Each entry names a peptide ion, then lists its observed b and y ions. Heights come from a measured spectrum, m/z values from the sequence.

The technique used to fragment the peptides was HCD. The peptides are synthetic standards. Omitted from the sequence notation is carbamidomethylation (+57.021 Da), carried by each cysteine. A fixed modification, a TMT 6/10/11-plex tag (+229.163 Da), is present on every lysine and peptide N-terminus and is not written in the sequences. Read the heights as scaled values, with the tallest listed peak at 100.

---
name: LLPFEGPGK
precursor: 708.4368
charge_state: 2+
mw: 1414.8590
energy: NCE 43
mz_values: [343.25,376.28,433.30,456.34,530.35,553.39,587.37,700.46,716.41,829.50,863.48,886.52,960.54,1073.62]
intensity_values: [100,11,3,36,22,1,36,2,10,3,5,1,15,2]
assignment: ["b1","y1","y2","b2","y3","b3","y4","b4","y5","b5","y6","b6","y7","y8"]

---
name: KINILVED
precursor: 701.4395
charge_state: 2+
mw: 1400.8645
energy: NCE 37
mz_values: [134.04,263.09,362.16,464.32,520.87,570.40,587.43,634.92,700.51,814.56,927.64,1040.72,1139.79]
intensity_values: [2,3,1,78,100,32,6,13,2,9,7,5,1]
assignment: ["y1","y2","y3","b4++","b5++","b6++","b1","b7++","b2","b3","b4","b5","b6"]

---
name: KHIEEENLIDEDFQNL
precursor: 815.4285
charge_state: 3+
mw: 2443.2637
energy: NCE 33
mz_values: [132.10,246.14,362.75,374.20,419.29,483.81,548.33,587.43,612.85,669.87,724.49,726.42,782.96,837.57,840.47,904.99,962.51,1036.04,1095.66,1100.07,1224.70]
intensity_values: [3,11,3,3,4,8,10,7,17,91,2,100,36,2,42,10,59,5,2,3,1]
assignment: ["y1","y2","b2++","y3","b3++","b4++","b5++","b1","b6++","b7++","b2","b8++","b9++","b3","b10++","b11++","b12++","b13++","b5","b14++","b6"]

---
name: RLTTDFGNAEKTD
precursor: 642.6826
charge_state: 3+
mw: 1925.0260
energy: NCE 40
mz_values: [134.04,193.64,235.09,300.71,351.23,386.27,408.74,482.28,510.79,567.81,592.35,603.33,667.85,701.45,721.39,792.43,816.48,906.47,963.49,1020.57,1110.56,1134.61]
intensity_values: [2,5,4,1,3,6,100,3,10,20,17,4,3,2,9,8,13,2,4,3,2,2]
assignment: ["y1","b1++","y2","b3++","b4++","b1","b5++","b6++","b7++","b8++","y3","b9++","b10++","b4","y4","y5","b5","y6","y7","b7","y8","b8"]

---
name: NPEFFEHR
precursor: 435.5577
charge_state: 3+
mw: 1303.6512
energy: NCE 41
mz_values: [156.59,175.12,312.18,344.21,441.22,441.27,570.31,588.29,717.38,735.36]
intensity_values: [2,21,22,100,5,3,14,7,1,4]
assignment: ["y2++","y1","y2","b1","y3","b2","b3","y4","b4","y5"]

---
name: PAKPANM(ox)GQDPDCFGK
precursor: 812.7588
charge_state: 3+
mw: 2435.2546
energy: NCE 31
mz_values: [376.28,378.26,398.26,433.30,462.31,476.74,519.33,534.26,580.37,592.85,621.36,685.39,740.40,742.90,791.43,841.38,848.94,855.42,928.96,952.48,1037.65,1067.50,1252.58,1484.79,1681.75]
intensity_values: [2,7,1,6,2,4,4,1,3,2,1,4,9,33,100,1,5,2,1,34,1,4,2,2,1]
assignment: ["y1","b3++","b2","y2","b5++","y6++","b6++","y7++","y3","b7++","b8++","b9++","y4","b10++","b11++","y13++","b12++","y5","b13++","y6","b6","y7","y9","b10","y13"]

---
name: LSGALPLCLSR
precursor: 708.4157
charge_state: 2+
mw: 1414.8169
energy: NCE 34
mz_values: [175.12,262.15,343.25,375.24,430.29,487.31,535.27,558.34,648.35,671.43,745.40,768.48,858.49,881.57,929.52,986.55,1041.60,1073.58,1154.68,1241.71]
intensity_values: [47,7,88,8,27,13,5,45,2,100,41,2,9,16,5,17,9,47,4,6]
assignment: ["y1","y2","b1","y3","b2","b3","y4","b4","y5","b5","y6","b6","y7","b7","y8","y9","b8","y10","b9","b10"]

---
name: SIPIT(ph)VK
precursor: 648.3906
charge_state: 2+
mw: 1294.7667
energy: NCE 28
mz_values: [317.20,376.28,430.29,433.75,475.34,527.34,640.42,656.36,866.49,920.51,979.58]
intensity_values: [21,35,100,3,53,2,10,3,29,2,2]
assignment: ["b1","y1","b2","y5++","y2","b3","b4","y3","y5","b6","y6"]

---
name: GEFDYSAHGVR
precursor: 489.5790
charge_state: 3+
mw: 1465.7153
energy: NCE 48
mz_values: [175.12,234.64,270.16,274.19,287.19,331.21,416.23,468.27,539.30,563.30,626.34,678.33,789.40,841.39,904.43,928.42]
intensity_values: [57,23,2,6,26,57,99,25,15,27,17,100,4,3,1,2]
assignment: ["y1","y4++","y5++","y2","b1","y3","b2","y4","y5","b3","y6","b4","y7","b5","y8","b6"]